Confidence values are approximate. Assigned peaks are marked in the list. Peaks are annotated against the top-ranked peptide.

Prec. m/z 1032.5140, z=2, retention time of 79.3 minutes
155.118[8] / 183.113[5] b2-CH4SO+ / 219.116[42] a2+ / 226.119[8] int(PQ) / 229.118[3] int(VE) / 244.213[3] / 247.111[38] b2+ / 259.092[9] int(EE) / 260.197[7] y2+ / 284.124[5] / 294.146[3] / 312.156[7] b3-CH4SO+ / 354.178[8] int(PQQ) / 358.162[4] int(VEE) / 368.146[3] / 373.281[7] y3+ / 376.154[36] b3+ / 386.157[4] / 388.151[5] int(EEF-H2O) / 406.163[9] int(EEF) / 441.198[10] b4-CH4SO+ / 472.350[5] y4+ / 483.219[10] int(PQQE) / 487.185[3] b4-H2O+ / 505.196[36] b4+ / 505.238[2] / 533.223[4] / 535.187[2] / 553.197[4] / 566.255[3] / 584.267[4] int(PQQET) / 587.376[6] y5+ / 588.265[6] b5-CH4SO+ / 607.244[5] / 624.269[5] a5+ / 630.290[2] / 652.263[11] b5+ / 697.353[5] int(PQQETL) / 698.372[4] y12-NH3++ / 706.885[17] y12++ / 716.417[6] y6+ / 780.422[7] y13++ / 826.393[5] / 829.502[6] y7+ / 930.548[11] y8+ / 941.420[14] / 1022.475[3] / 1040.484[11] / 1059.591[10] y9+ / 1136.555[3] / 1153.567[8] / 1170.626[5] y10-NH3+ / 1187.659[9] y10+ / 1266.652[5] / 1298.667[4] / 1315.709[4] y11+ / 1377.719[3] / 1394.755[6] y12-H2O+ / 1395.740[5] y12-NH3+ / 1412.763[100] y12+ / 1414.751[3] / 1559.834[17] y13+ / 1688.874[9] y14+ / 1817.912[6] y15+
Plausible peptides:
- M[+15.9949]VEEFPQQETLEDVLLK | 0.99
Calculated monoisotopic mass: 2063.0133 Da
Error: +0.1 ppm
Matched intensity: 83%
Backbone bonds with an ion: 14 of 16
Precursor neutral mass: 2063.013 Da

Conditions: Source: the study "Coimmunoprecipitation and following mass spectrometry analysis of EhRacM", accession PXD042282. Organism(s): Entamoeba histolytica HM-1:IMSS. Experimental condition: strain: HM-1:IMSS; material: trophozoites; genotype: HA-EhRacM overexpression; treatment: DSP crosslinking; medium: BIS medium; extract: anti-HA co-immunoprecipitation eluate. Proteins were subjected to digestion with trypsin. The instrument was Orbitrap Fusion Lumos.